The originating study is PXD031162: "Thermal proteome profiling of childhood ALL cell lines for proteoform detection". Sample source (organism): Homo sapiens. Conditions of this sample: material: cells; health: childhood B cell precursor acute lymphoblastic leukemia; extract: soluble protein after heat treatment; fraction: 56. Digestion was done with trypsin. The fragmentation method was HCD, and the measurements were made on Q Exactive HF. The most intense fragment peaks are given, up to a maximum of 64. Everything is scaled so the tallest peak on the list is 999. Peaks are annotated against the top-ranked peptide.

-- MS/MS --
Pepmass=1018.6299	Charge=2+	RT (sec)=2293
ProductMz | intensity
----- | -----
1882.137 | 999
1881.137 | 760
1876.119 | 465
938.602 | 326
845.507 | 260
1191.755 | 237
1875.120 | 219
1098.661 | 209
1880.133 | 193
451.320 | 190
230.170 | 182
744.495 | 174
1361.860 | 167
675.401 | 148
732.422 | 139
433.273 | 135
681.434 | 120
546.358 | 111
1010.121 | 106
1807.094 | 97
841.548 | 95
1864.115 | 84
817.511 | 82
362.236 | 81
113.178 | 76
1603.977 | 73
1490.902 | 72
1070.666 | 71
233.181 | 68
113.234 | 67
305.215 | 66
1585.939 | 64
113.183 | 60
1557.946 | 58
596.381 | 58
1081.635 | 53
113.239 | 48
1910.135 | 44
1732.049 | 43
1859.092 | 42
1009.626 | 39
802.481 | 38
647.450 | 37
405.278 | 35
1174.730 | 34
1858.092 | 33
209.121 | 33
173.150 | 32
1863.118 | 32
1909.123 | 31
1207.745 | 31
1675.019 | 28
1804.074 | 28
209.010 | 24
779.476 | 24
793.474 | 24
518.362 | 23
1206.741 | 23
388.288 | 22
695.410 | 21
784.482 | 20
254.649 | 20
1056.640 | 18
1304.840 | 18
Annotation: 938.602 y6; 845.507 b6; 1191.755 y8; 1098.661 b8; 451.320 y1; 744.495 y4; 1361.860 y10; 675.401 b4; 732.422 b5; 433.273 b2; 681.434 y10^2; 546.358 b3; 1010.121 parent-17^2; 841.548 y5; 817.511 a6; 362.236 b1; 1603.977 y12; 1490.902 y11; 1070.666 a8; 305.215 intact tag; 1585.939 b13; 1557.946 a13; 596.381 y8^2; 1081.635 b8-17; 1009.626 parent-18^2; 405.278 a2; 1174.730 y8-17; 1675.019 y13; 793.474 b13^2; 518.362 a3; 695.410 b11^2; 1304.840 y9
Ranking:
  [+304.2071]-GALEGLPRPPPPVK[+304.2071] (99%)
Modifications: a TMTpro tag on the N-terminus and a TMTpro tag on K14 | Formula: C82[13C]14H160N20[15N]4O23 | Precursor error: +0.6 ppm | Matched intensity: 46% | Bonds covered: 11 of 13 | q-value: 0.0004 | Species: Homo sapiens